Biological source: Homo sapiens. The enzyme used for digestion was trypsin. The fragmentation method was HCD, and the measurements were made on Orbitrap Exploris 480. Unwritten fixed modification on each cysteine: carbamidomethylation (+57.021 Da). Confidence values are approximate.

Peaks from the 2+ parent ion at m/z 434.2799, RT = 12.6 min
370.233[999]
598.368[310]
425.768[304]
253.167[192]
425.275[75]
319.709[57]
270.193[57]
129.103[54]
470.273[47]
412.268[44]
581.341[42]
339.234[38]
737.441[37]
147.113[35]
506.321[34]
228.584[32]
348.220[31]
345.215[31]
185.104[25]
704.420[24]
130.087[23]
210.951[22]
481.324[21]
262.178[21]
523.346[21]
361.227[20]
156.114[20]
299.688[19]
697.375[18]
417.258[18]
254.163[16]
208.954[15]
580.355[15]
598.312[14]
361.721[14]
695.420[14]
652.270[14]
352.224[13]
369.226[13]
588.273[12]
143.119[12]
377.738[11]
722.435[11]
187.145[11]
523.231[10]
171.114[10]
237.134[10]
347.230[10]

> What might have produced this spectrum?
IRPRPTK
Probability: 95%
Close rivals: nothing close

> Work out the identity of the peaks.
y1-H2O 129.103 | y1-NH3 130.087 | y1 147.113 | b2-NH3 253.167 | internal RP 254.163 | b4^2 262.178 | b2 270.193 | y5^2 299.688 | y3 345.215 | b6-H2O^2 352.224 | b6^2 361.227 | y6-NH3^2 369.226 | y6^2 377.738 | precursor-H2O^2 425.275 | precursor-NH3^2 425.768 | b4-NH3 506.321 | b4 523.346 | y5-H2O 580.355 | y5-NH3 581.341 | y5 598.368 | b6-NH3 704.420 | y6-NH3 737.441

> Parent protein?
Zinc finger CCCH domain-containing protein 7A (ZC3H7A, Q8IWR0), residues 490 to 496; it is shared, with other genes numbering 1.

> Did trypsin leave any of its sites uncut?
Count: 0.

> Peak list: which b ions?
b2, b4 and b6.

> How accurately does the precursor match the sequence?
The calculated m/z equals 434.2798; accordingly, the error equals +0.3 ppm.